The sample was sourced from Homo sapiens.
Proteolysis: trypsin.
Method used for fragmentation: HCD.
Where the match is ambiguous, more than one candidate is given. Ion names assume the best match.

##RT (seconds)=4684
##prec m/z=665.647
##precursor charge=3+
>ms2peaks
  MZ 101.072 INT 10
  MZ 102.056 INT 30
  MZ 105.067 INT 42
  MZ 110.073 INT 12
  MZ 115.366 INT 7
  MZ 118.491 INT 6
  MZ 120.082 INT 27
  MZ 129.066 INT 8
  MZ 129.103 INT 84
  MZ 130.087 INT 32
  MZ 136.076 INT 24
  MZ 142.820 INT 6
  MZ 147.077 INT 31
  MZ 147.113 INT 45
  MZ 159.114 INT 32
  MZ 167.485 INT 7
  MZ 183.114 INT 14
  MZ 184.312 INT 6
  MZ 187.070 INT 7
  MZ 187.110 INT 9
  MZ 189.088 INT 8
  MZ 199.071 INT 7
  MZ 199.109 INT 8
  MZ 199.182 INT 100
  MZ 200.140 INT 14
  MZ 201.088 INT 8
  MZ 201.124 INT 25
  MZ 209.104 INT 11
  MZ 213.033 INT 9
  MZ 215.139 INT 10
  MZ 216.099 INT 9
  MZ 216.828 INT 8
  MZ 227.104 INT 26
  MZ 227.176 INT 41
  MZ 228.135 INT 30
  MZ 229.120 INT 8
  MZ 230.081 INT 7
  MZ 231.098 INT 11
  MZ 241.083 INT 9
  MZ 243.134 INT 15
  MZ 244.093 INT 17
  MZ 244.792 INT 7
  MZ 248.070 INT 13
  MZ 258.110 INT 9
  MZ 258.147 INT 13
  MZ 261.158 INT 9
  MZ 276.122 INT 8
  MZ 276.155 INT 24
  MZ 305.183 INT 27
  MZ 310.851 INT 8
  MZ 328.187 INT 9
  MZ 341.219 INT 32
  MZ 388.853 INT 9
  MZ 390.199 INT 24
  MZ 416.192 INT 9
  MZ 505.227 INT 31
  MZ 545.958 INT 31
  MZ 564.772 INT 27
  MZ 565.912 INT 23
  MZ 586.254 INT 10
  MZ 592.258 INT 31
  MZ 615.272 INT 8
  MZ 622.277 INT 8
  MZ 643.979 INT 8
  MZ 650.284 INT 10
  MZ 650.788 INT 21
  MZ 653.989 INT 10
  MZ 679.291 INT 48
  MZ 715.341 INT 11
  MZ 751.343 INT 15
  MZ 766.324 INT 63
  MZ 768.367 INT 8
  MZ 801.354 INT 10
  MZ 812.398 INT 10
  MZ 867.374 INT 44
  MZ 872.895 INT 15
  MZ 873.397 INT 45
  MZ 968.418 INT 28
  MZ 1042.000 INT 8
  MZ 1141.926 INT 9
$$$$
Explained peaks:
- Q immonium, 101.072
- E immonium, 102.056
- y1-H2O, 129.103
- y1-NH3, 130.087
- y1, 147.113
- a2, 199.182
- b2, 227.176
- int TSS-H2O, 258.110
- y2-H2O, 258.147
- int TSS, 276.122
- y2, 276.155
- b3, 341.219
- y3, 390.199
- y4, 505.227
- y5, 592.258
- y6, 679.291
- y7, 766.324
- y8, 867.374
- y9, 968.418
First choice: IINLDNESQTTSSSN(+0.98)NEK
Certainty: probable, 90%
Alternatives: IINLDNESQTTSSSNN(+0.98)EK [unlikely, 5%]
Modified residues: deamidation on N15
Calculated monoisotopic mass: 1993.9076 Da
Explained intensity: 45%
Bond coverage: 11 of 17
From protein: WD repeat-containing protein 48 (WDR48, Q8TAF3)